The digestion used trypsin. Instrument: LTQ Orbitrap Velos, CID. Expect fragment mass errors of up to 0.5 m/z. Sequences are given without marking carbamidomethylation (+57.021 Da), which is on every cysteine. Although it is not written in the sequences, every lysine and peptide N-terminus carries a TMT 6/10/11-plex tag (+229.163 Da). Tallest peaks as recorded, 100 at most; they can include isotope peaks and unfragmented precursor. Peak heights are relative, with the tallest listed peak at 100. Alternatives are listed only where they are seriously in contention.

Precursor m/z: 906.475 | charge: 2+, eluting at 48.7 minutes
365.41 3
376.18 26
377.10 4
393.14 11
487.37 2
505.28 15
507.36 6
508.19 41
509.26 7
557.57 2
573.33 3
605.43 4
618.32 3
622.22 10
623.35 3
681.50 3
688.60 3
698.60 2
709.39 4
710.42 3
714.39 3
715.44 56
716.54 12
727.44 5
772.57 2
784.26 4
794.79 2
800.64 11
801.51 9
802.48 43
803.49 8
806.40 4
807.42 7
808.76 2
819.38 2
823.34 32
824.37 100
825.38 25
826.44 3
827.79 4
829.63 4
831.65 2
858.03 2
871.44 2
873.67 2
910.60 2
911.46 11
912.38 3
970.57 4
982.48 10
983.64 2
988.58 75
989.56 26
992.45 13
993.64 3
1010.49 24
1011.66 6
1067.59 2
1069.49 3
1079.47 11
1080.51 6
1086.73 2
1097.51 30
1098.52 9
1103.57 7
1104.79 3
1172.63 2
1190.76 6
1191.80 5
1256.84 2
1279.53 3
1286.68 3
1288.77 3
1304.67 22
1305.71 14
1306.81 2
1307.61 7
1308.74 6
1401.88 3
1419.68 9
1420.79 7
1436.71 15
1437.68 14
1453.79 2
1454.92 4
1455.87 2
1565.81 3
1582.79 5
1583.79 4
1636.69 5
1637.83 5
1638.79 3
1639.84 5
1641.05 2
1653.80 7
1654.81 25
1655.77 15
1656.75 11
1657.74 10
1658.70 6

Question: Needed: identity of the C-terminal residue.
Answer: Residue: lysine (K).

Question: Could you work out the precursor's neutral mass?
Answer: First m/z − 1.00728, then × 2: 1810.935 Da.

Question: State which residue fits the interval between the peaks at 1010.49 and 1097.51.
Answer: That is a gap of 87.02, so it matches serine (S) (residue mass 87.03).

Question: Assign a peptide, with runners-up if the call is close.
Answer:
1. YDNSDSVSPLEK, 0.99

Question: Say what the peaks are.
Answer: y1 at 376.18 | y1 M+1 at 377.10 | b1 at 393.14 | y2 at 505.28 | b2 at 508.19 | b2 M+1 at 509.26 | y3 at 618.32 | b3 at 622.22 | b3 M+1 at 623.35 | b4 at 709.39 | y4 at 715.44 | y4 M+1 at 716.54 | y5 at 802.48 | y5 M+1 at 803.49 | b5-H2O at 806.40 | b5-NH3 at 807.42 | b5 at 824.37 | b5 M+1 at 825.38 | b6 at 911.46 | b6 M+1 at 912.38 | y7-H2O at 970.57 | a7 at 982.48 | y7 at 988.58 | y7 M+1 at 989.56 | b7-H2O at 992.45 | b7-H2O M+1 at 993.64 | b7 at 1010.49 | b7 M+1 at 1011.66 | a8 at 1069.49 | b8-H2O at 1079.47 | b8 at 1097.51 | b8 M+1 at 1098.52 | y8 at 1103.57 | y9-H2O at 1172.63 | y9 at 1190.76 | y9 M+1 at 1191.80 | y10-H2O at 1286.68 | y10 at 1304.67 | y10 M+1 at 1305.71 | b10 at 1307.61 | b10 M+1 at 1308.74 | y11 at 1419.68 | y11 M+1 at 1420.79 | b11 at 1436.71 | b11 M+1 at 1437.68

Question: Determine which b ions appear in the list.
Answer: b1, b2, b3, b4, b5, b6, b7, b8, b10 and b11.